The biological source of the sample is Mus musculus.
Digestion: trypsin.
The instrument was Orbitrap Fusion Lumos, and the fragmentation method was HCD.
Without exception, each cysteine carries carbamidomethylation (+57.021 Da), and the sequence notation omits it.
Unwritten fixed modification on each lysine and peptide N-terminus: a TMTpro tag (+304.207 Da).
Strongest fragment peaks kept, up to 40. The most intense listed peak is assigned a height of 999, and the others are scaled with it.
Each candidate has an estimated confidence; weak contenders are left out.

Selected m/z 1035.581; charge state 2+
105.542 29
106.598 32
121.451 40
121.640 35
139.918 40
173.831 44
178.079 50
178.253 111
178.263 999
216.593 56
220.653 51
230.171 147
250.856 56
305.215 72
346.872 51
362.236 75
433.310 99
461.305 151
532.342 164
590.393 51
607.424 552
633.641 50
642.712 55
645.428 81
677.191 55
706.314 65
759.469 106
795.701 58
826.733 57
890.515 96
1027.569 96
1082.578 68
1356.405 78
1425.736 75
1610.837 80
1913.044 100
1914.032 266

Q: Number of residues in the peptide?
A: Its length is 13 residues.

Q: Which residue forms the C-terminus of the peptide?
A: Arginine, R.

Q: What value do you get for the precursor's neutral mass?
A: 2069.147 Da, which is the difference m/z − 1.00728 multiplied by 2.

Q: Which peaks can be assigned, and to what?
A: 607.42 y2 +KR | 1425.74 y9 | 362.24 b1 +G | 461.31 b2 +V | 532.34 b3 +A | 645.43 b4 +I | 759.47 b5 +N | 890.52 b6 +M | 590.39 y2-NH3 | 433.31 a2 | 305.22 intact tag

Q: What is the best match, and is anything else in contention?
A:
* GVAINMVTEEDKR: 99%

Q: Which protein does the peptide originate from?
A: Eukaryotic initiation factor 4A-I (Eif4a1, P60843), residues 370 to 382.

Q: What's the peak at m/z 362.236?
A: The peak at m/z 362.236 is b1: the first residue (G), charge 1+.

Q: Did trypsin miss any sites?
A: 1 in total, after K12.

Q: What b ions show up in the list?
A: b1, b2, b3, b4, b5 and b6.